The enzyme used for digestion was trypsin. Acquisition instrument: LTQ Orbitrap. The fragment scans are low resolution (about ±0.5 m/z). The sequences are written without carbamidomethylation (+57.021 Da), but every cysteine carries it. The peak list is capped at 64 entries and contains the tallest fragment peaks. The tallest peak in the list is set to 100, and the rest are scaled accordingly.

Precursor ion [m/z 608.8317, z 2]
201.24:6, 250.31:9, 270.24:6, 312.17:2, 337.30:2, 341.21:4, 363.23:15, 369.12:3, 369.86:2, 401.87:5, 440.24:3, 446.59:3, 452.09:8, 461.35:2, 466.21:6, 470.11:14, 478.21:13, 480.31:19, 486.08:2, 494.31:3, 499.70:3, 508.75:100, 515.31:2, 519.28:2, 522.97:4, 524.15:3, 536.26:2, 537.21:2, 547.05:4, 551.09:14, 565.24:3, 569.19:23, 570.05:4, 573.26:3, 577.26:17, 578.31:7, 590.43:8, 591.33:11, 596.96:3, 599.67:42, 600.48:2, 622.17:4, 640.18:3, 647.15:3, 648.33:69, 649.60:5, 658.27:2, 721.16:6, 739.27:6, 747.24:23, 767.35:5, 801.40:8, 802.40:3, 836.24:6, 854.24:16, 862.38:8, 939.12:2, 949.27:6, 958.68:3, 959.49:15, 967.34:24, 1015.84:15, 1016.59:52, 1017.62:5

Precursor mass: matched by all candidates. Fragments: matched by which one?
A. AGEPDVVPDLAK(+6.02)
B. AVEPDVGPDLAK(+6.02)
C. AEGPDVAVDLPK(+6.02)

Option C. The counts of b and y ions that match are 10 for A, 4 for B and 19 for C.

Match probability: 0.99
Fragment assignments:
- y3+, 363.23
- y4+, 478.21
- y5+, 577.26
- y6+, 648.33
- y8+, 862.38
- y9+, 959.49
- y9++, 480.31
- y10+, 1016.59
- y10++, 508.75
- y11++, 573.26
- b5+, 470.11
- b6+, 569.19
- b7+, 640.18
- b8+, 739.27
- b9+, 854.24
- b10+, 967.34
- b5-H2O+, 452.09
- b6-H2O+, 551.09
- b7-H2O+, 622.17
- b9-H2O+, 836.24
- prec-H2O++, 599.67
- b6+ isotope, 570.05
- y5+ isotope, 578.31
- y10+ isotope, 1017.62